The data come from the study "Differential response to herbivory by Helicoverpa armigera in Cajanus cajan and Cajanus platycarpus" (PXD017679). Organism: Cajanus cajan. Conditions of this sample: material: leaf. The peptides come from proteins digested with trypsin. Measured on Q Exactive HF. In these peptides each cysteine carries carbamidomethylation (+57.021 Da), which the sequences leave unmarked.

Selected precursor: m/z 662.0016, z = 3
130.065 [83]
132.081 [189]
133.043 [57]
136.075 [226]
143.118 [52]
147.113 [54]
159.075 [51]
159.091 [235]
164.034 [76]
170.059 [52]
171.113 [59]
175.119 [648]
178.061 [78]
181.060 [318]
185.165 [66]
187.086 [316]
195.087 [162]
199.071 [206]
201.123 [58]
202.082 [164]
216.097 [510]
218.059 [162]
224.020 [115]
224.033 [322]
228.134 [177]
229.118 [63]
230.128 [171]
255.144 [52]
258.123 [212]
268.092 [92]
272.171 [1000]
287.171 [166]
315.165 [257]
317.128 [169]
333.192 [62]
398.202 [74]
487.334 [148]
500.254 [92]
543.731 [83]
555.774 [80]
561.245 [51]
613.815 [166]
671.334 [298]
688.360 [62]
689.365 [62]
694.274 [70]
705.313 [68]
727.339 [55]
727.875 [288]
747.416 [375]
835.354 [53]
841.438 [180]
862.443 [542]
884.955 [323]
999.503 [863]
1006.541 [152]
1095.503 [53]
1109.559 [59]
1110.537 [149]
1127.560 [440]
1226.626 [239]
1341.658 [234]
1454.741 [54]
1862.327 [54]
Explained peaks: 143.118 = internal GL-CO, 171.113 = internal GL, 175.119 = y1, 199.071 = b2-NH3, 201.123 = internal LD-CO, 202.082 = internal SGG, 216.097 = b2, 228.134 = internal VQ, 229.118 = internal LD, 315.165 = internal SGGL, 487.334 = y4, 500.254 = y8++, 555.774 = y9-NH3++, 613.815 = y10++, 671.334 = y11++, 727.875 = y12++, 747.416 = y6, 841.438 = y15++, 862.443 = y7, 884.955 = y16++, 999.503 = y8, 1109.559 = y9-H2O, 1110.537 = y9-NH3, 1127.560 = y9, 1226.626 = y10, 1341.658 = y11, 1454.741 = y12
Proposed peptide: SQSGGLLDVQHDMEALKR
Confidence: 0.99
Alternatives: nothing close
Modifications: none | Chemical formula: C82H138N26O29S | Intensity explained: 56% | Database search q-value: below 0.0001 | Residues whose order the peaks leave open: S1-Q2, G4-L6, M13-E14, A15-K17